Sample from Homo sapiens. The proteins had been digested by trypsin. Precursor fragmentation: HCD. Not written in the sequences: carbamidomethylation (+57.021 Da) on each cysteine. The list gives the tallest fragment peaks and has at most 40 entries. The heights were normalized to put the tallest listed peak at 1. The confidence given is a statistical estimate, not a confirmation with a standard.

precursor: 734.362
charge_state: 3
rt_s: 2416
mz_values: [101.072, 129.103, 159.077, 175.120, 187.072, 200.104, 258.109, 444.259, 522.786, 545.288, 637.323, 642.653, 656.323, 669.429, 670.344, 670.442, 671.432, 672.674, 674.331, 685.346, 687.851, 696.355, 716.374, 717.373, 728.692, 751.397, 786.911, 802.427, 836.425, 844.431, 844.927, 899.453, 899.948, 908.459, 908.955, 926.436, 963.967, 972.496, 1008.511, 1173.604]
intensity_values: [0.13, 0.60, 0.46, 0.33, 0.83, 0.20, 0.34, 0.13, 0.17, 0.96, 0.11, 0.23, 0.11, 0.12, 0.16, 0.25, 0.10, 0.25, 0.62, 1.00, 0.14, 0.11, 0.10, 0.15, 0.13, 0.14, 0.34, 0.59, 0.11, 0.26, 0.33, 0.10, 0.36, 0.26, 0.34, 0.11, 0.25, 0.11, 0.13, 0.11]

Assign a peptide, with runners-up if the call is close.
DAAQQDAKAEENKKEPLCR, 99%

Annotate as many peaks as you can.
y1 +R: 175.120
y4 +PLC: 545.288
y5 +E: 674.331
y6 +K: 802.427
y8^2 +NK: 522.786
y9 +E: 1173.604
y12^2 +KAE: 751.397
y13^2 +A: 786.911
y14^2 +D: 844.431
y15^2 +Q: 908.459
y16^2 +Q: 972.496
b2 +DA: 187.072
b3 +A: 258.109
y5-H2O: 656.323
y15-H2O^2: 899.453
y15-NH3^2: 899.948
y16-NH3^2: 963.967
a2: 159.077
prec-NH3^3: 728.692
internal-AQ: 200.104
immonium Q: 101.072
y14^2 13C: 844.927
y15^2 13C: 908.955

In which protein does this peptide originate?
Ubiquitin domain-containing protein UBFD1 (UBFD1, O14562), residues 168 to 186.

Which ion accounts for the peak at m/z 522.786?
The ion y8^2 gives the peak at m/z 522.786; it corresponds to the last 8 residues (NKKEPLCR), charge 2+.